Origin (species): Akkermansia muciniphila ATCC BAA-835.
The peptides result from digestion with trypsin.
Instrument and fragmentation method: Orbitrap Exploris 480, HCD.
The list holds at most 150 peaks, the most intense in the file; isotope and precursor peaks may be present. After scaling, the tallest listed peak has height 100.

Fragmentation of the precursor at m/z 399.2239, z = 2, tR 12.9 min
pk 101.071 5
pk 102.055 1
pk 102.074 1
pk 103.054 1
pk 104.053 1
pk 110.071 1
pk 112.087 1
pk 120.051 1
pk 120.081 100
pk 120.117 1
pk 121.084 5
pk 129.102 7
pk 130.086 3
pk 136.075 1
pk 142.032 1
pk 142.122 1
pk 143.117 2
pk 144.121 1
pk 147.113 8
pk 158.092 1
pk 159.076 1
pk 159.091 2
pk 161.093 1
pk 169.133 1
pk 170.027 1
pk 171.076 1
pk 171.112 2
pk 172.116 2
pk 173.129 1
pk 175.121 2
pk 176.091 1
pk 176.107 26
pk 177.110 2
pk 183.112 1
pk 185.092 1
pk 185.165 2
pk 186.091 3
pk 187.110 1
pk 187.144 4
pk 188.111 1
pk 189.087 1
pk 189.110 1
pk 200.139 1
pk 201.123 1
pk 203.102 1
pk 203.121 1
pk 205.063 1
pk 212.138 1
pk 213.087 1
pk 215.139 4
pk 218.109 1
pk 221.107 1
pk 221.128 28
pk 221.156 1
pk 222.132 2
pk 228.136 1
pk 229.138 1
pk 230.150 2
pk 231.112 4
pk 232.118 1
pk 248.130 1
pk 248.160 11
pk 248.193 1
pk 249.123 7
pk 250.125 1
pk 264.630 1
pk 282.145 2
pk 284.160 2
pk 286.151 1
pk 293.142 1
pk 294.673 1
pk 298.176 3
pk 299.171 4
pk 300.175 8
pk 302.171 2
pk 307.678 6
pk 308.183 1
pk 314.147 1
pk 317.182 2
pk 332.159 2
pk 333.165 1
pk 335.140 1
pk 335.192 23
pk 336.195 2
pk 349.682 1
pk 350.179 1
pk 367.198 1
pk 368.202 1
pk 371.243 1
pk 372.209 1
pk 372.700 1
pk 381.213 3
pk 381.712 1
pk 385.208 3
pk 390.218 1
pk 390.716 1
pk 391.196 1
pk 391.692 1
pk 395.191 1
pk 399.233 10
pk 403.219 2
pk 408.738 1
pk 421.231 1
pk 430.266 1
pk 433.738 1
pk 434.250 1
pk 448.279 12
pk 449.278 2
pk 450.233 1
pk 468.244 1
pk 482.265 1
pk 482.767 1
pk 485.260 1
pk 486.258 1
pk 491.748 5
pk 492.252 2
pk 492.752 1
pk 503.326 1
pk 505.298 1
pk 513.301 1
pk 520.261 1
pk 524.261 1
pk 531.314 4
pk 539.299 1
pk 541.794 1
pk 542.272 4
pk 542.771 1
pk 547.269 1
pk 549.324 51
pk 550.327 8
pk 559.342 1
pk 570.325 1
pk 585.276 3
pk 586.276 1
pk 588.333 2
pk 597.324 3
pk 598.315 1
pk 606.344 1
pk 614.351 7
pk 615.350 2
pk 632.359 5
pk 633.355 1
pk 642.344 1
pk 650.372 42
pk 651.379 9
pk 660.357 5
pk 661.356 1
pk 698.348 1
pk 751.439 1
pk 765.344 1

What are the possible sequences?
{"FTTLSTK": "99%"}

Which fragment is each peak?
120.081: imm(F), 549.324: y5, 650.372: y6, 221.128: a2, 335.192: y3, 448.279: y4, 248.160: y2, 651.379: y6 iso1, 550.327: y5 iso1, 147.113: y1, 129.102: y1-H2O, 249.123: b2, 121.084: imm(F) iso1, 632.359: y6-H2O, 231.112: b2-H2O, 187.144: TL-CO internal, 215.139: TL internal, 531.314: y5-H2O, 130.086: y1-NH3, 230.150: y2-H2O, 332.159: b3-H2O, 222.132: a2 iso1, 336.195: y3 iso1, 284.160: TLS-H2O internal, 317.182: y3-H2O, 302.171: TLS internal, 449.278: y4 iso1, 403.219: TTLS internal, 203.102: TT internal, 185.092: TT-H2O internal, 430.266: y4-H2O, 390.218: parent-H2O++, 173.129: LS-CO internal, 189.087: ST internal, 201.123: LS internal, 183.112: LS-H2O internal, 250.125: b2 iso1, 171.076: ST-H2O internal, 390.716: parent-H2O++ iso1, 232.118: b2-H2O iso1, 161.093: ST-CO internal, 333.165: b3-H2O iso1